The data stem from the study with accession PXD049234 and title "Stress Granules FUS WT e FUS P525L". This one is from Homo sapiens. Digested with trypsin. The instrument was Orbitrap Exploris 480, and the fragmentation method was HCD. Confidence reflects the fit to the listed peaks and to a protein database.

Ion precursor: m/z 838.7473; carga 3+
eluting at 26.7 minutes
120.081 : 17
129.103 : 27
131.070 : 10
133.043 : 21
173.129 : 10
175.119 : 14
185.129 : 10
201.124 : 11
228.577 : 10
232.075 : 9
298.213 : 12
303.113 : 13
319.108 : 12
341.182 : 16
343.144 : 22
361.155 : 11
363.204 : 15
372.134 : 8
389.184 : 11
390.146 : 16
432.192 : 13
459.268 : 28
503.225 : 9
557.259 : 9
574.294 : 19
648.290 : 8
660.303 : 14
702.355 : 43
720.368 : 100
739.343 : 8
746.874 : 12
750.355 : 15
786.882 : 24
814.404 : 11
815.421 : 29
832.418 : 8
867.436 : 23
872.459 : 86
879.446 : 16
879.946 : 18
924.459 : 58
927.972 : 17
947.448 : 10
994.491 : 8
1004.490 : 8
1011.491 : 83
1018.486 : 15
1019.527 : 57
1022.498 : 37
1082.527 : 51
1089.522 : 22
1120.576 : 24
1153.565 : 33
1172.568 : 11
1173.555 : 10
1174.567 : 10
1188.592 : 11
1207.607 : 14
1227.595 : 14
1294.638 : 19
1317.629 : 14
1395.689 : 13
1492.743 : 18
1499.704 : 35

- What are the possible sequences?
  MKEPSSPPPAPTSSTFGLQDGNLR
Estimated confidence: 0.99

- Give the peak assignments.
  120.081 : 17 Imm-F
129.103 : 27 n/a
131.070 : 10 n/a
133.043 : 21 n/a
173.129 : 10 n/a
175.119 : 14 y1
185.129 : 10 n/a
201.124 : 11 n/a
228.577 : 10 n/a
232.075 : 9 n/a
298.213 : 12 n/a
303.113 : 13 n/a
319.108 : 12 n/a
341.182 : 16 n/a
343.144 : 22 n/a
361.155 : 11 n/a
363.204 : 15 int. PPPA
372.134 : 8 n/a
389.184 : 11 b3
390.146 : 16 n/a
432.192 : 13 n/a
459.268 : 28 y4
503.225 : 9 n/a
557.259 : 9 n/a
574.294 : 19 y5
648.290 : 8 n/a
660.303 : 14 b6
702.355 : 43 y6
720.368 : 100 n/a
739.343 : 8 b7-H2O
746.874 : 12 y14^2
750.355 : 15 n/a
786.882 : 24 n/a
814.404 : 11 n/a
815.421 : 29 n/a
832.418 : 8 n/a
867.436 : 23 n/a
872.459 : 86 y8
879.446 : 16 y17^2
879.946 : 18 y17^2 isotope
924.459 : 58 n/a
927.972 : 17 y18^2
947.448 : 10 n/a
994.491 : 8 n/a
1004.490 : 8 b10-H2O
1011.491 : 83 n/a
1018.486 : 15 n/a
1019.527 : 57 y9
1022.498 : 37 b10
1082.527 : 51 n/a
1089.522 : 22 n/a
1120.576 : 24 y10
1153.565 : 33 n/a
1172.568 : 11 n/a
1173.555 : 10 n/a
1174.567 : 10 n/a
1188.592 : 11 n/a
1207.607 : 14 y11
1227.595 : 14 n/a
1294.638 : 19 y12
1317.629 : 14 n/a
1395.689 : 13 y13
1492.743 : 18 y14
1499.704 : 35 n/a

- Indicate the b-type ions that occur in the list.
  b3, b6 and b10.